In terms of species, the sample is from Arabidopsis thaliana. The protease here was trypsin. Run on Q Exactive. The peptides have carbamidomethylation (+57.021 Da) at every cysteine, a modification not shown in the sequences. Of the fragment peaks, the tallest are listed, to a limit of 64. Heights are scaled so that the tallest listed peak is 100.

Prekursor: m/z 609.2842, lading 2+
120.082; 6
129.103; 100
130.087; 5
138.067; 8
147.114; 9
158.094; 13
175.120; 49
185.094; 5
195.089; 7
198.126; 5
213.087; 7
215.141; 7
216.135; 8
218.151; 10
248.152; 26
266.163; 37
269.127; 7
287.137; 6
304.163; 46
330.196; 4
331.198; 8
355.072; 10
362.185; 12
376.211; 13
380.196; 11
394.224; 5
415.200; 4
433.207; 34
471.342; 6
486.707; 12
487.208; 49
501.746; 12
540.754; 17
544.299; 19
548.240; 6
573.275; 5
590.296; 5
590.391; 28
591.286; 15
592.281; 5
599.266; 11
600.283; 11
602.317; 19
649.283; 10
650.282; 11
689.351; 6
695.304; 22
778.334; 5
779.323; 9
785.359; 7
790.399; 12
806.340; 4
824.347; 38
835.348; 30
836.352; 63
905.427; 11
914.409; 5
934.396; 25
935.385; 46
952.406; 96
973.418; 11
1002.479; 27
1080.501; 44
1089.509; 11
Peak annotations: [(120.082, "imm. F"), (158.094, "y1-NH3"), (175.120, "y1"), (248.152, "b2-H2O"), (266.163, "b2"), (287.137, "y2-NH3"), (304.163, "y2"), (376.211, "b3-H2O"), (394.224, "b3"), (415.200, "y3-H2O"), (433.207, "y3"), (540.754, "y8^2"), (548.240, "y4"), (600.283, "parent-H2O^2"), (695.304, "y5"), (785.359, "b6"), (806.340, "y6-H2O"), (824.347, "y6"), (914.409, "b7"), (934.396, "y7-H2O"), (935.385, "y7-NH3"), (952.406, "y7"), (1080.501, "y8")]
Rank 1: HKQEFDEER (confidence 99%)
PTMs: none
Calculated mass: 1216.5473 Da
Explained intensity: 48%
Neutral mass: 1216.554 Da